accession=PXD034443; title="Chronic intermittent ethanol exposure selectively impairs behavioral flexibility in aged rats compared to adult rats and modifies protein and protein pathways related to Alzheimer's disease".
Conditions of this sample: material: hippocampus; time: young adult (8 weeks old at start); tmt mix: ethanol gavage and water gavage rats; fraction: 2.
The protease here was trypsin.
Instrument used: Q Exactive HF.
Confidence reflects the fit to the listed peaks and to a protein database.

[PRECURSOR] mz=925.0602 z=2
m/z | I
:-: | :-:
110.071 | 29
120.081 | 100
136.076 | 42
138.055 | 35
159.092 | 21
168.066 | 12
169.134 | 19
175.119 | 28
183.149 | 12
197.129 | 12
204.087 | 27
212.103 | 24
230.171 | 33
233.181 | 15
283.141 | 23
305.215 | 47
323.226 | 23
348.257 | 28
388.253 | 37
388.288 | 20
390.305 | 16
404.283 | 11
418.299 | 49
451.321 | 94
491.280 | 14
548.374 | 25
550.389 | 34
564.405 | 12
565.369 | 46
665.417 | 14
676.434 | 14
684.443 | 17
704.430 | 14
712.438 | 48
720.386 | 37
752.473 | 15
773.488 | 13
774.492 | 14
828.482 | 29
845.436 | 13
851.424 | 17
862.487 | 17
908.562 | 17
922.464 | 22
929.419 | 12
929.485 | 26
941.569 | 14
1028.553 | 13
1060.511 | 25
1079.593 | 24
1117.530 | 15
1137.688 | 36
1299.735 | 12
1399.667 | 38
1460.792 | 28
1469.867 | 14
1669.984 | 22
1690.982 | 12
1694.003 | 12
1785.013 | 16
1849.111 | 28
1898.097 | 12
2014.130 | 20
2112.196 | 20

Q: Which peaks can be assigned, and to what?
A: 120.081: imm F | 136.076: imm Y | 305.215: intact tag | 390.305: a1 | 418.299: b1 | 451.321: y1 | 550.389: y2 | 565.369: b2 | 665.417: y3 | 684.443: a3 | 712.438: b3 | 828.482: y4 | 908.562: b5 | 941.569: y5 | 1137.688: y7 | 1299.735: b8 | 1849.111: precursor

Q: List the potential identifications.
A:
1. (tmtpro)-LFFPVIYDVK(tmtpro), probability 99%

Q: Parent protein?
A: poly(A)-specific ribonuclease (Cnot7, A0ABZ3NNN6), residues 200 to 209.

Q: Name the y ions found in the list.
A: y1, y2, y3, y4, y5 and y7.

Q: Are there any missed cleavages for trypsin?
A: The peptide contains none.

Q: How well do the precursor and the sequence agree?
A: The mass error is +0.7 ppm, as the calculated m/z is 925.0596.